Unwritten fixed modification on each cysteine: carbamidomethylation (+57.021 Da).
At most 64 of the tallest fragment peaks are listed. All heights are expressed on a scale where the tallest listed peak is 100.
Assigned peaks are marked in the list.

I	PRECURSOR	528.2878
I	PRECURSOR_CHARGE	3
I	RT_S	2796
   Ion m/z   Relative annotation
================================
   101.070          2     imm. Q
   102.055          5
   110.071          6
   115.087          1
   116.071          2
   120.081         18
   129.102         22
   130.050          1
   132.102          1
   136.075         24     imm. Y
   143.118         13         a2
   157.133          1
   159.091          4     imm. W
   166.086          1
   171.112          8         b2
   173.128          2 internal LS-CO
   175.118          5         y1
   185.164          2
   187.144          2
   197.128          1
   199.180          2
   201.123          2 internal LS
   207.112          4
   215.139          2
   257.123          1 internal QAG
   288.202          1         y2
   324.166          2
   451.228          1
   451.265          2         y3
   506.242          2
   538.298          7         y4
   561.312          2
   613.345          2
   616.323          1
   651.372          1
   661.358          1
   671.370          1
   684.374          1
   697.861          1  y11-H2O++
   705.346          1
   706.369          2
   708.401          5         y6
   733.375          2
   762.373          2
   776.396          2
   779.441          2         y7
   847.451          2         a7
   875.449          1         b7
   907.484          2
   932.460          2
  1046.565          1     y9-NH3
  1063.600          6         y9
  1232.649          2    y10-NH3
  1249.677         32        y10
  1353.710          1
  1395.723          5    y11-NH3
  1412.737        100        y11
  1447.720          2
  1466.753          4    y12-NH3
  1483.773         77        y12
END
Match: VAYWRQAGLSYIR
Estimated probability: 0.99
Precursor error: -0.0 ppm | Matched intensity: 76% | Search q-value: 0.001 | Species: Mus musculus | Order taken from the database: R5-Q6, G8-L9

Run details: Derived from Mus musculus. The sample: extract: 80% acetonitrile supernatant, HLB solid phase extraction, reduced and alkylated peptides. No protease step here; the peptides were measured undigested. Which instrument? Q Exactive.